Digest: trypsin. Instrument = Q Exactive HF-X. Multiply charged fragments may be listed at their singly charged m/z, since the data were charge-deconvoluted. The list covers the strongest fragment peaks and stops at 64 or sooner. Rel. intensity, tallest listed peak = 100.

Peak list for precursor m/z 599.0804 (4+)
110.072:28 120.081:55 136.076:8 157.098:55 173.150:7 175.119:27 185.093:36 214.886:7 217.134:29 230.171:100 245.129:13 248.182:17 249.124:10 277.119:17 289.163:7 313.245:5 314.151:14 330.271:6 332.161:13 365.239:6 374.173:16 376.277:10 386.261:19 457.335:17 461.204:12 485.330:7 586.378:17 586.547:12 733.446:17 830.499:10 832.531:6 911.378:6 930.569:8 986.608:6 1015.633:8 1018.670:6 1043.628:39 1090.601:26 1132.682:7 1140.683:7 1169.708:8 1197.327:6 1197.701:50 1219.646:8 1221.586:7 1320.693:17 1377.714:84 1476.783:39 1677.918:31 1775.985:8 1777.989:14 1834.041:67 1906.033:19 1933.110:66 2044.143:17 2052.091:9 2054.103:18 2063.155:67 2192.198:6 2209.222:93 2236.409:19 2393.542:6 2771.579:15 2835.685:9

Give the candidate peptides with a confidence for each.
SPFEVK(tmt)VGTEC(cam)GNQK(tmt)VR (prob. 99%)

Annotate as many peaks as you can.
[(120.081, "Imm-F"), (157.098, "a2"), (175.119, "y1"), (185.093, "b2"), (217.134, "int PF-CO"), (230.171, "cleaved tag"), (245.129, "int PF"), (249.124, "int FE-CO"), (277.119, "int FE"), (314.151, "b3-H2O"), (332.161, "b3"), (374.173, "int PFE"), (457.335, "int VK(tmt)"), (461.204, "b4"), (586.378, "int EVK(tmt)"), (733.446, "int FEVK(tmt)"), (830.499, "int PFEVK(tmt)"), (930.569, "y6"), (1090.601, "y7"), (1219.646, "y8"), (1320.693, "y9"), (1377.714, "y10"), (1476.783, "y11"), (1834.041, "y12"), (1933.110, "y13"), (2044.143, "y14-H2O"), (2192.198, "y15-NH3"), (2209.222, "y15")]